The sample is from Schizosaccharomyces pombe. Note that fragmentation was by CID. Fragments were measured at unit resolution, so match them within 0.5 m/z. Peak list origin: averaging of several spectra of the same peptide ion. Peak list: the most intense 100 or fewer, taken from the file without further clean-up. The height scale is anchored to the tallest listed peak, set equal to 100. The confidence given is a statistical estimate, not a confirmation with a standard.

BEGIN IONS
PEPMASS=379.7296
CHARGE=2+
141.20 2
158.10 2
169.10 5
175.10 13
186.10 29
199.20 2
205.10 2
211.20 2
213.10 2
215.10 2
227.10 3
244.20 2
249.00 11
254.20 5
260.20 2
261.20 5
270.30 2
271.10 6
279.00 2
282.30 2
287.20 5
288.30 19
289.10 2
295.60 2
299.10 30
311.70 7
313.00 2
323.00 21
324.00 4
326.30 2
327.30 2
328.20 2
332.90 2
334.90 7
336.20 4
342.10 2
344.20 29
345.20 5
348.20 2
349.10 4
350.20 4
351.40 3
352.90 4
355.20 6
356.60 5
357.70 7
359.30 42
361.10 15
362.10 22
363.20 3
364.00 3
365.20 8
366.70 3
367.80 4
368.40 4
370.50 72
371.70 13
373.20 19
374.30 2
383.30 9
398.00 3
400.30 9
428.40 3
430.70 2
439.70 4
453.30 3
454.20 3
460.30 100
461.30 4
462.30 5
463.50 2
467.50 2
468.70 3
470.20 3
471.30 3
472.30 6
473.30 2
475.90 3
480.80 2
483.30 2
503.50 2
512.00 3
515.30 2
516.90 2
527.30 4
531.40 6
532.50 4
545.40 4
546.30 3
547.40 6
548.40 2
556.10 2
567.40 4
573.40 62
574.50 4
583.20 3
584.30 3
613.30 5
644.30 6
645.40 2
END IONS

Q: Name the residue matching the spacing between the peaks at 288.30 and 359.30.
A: Subtraction gives 71.00, which matches the residue mass of alanine (A) (71.04).

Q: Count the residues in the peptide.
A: Residue count: 7.

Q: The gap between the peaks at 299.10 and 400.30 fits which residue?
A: Gap: 101.20 | Match: threonine (T) | Residue mass: 101.05

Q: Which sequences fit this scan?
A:
1. ANITALR (99%)

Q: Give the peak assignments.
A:
460.30 y4
370.50 precursor-18^2
573.40 y5
359.30 y3
299.10 b3
186.10 b2
344.20 y6^2
288.30 y2
175.10 y1
400.30 b4
383.30 b4-17
169.10 b2-17
461.30 y4 iso1
574.50 y5 iso1
454.20 b5-17
453.30 b5-18
584.30 b6

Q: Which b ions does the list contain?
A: b2, b3, b4 and b6.